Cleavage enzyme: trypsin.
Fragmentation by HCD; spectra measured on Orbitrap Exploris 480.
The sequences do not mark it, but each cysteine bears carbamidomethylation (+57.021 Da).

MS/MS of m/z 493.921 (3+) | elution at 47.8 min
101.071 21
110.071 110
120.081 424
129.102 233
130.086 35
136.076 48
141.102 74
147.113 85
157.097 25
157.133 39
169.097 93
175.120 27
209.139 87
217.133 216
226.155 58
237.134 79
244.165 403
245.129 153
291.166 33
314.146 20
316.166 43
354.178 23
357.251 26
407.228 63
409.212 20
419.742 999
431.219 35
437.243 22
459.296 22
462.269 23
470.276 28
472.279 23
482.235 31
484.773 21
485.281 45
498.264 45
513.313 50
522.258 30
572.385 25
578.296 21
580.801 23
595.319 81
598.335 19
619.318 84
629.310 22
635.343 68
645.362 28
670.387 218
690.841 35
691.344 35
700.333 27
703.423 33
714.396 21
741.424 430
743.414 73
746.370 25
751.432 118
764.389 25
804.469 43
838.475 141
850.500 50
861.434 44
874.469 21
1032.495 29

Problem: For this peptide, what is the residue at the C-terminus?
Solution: Lysine, i.e. K.

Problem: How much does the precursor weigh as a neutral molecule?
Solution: It comes to 1478.741 Da, via (m/z − 1.00728) × 3.

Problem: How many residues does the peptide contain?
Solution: 13 residues long.

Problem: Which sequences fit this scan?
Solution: VGYKGNPELDYPK - 0.99

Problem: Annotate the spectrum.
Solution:
129.102,a2
130.086,y1-NH3
136.076,immonium Y
147.113,y1
157.097,b2
226.155,y2-H2O
244.165,y2
407.228,y3
431.219,y7²⁺
522.258,y4
580.801,y10²⁺
619.318,b6
635.343,y5
690.841,y12²⁺
691.344,y12²⁺ 13C
746.370,y6-H2O
764.389,y6
861.434,y7
1032.495,y9
Probable co-eluting peptide: FPAGQQLPK (2+, m/z 493.28): b2 245.129, b3 316.166, y3 357.251, y6 670.387, y7 741.424, y8 838.475